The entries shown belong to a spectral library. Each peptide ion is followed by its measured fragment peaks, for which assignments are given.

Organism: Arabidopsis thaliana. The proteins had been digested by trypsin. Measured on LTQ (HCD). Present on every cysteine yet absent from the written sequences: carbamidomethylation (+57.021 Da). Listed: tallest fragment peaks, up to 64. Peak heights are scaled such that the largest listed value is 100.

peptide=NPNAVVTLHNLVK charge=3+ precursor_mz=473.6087
<pre>
104.05  13%
110.07  34% (Imm-H)
120.08  100%
129.10  62% (y1-H2O)
130.09  36% (y1-NH3)
136.08  57%
143.12  24%
147.11  60% (y1)
158.09  10%
171.11  18%
171.15  46%
173.13  28%
175.12  28%
185.16  15%
186.09  11%
187.11  11%
187.14  18%
193.10  56%
195.08  20% (b2-NH3)
197.13  14%
199.14  15%
199.18  10%
201.12  30%
212.10  20% (b2)
215.10  11%
215.14  30%
217.13  10%
221.09  14%
243.13  11%
245.13  17%
246.18  17% (y2)
279.13  27%
293.12  12%
302.15  45%
303.15  81%
305.69  20% (y5^2+)
314.17  10%
314.69  10%
318.18  12%
358.21  9%
372.22  16%
375.23  13%
392.19  10%
412.75  33% (y7^2+)
420.18  11%
423.24  12%
435.59  16% (y12^3+)
462.28  32%
462.59  25%
462.79  16%
488.32  16%
513.75  13%
522.30  18%
532.32  15%
603.35  27%
610.37  27% (y5)
628.38  14%
632.35  10%
635.35  33%
702.41  19%
726.39  42%
746.42  35%
824.50  18% (y7)
923.57  13% (y8)
</pre>
Assignment confidence: 0.99